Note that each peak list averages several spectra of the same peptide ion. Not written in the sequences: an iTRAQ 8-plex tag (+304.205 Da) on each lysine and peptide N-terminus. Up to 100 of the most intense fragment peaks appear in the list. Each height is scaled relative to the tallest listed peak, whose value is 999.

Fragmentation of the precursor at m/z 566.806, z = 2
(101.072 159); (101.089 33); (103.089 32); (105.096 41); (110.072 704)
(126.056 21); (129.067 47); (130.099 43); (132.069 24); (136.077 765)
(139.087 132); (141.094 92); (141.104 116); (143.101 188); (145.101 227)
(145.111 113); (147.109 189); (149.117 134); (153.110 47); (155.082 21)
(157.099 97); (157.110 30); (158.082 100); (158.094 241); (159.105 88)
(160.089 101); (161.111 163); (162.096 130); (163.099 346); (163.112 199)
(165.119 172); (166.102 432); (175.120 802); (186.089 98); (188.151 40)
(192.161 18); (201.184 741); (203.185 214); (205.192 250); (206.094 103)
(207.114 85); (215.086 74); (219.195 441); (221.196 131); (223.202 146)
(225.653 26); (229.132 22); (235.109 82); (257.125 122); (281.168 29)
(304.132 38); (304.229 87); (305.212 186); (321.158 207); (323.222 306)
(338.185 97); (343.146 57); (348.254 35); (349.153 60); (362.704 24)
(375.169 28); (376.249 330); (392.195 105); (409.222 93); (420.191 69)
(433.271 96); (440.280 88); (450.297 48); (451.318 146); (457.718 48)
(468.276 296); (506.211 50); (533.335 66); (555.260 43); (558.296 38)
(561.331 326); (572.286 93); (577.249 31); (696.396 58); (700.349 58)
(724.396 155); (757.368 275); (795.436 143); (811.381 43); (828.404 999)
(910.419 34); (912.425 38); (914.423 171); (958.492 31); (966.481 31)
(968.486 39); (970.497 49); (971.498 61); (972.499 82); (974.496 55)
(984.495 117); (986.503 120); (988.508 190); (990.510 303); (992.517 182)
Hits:
  AGQYAYR | high
Intensity explained: 30%
Bond coverage: 6 of 6
Source protein: Large ribosomal subunit protein bL20 (rplT, P0A7L3)
Stretches of unproven order: none
Identified fragments: 101.072 immonium Q, 136.077 immonium Y, 157.110 y1-18, 158.094 y1-17, 175.120 y1, 305.212 cleaved tag, 321.158 y2-17, 338.185 y2, 348.254 a1, 349.153 internal GQY, 376.249 b1, 392.195 y3-17, 409.222 y3, 420.191 internal GQYA, 433.271 b2, 533.335 a3, 555.260 y4-17, 558.296 prec-17^2, 561.331 b3, 572.286 y4, 696.396 a4, 700.349 y5, 724.396 b4, 757.368 y6, 795.436 b5, 958.492 b6

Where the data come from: The sample was obtained from Escherichia coli. Fragmentation method: HCD.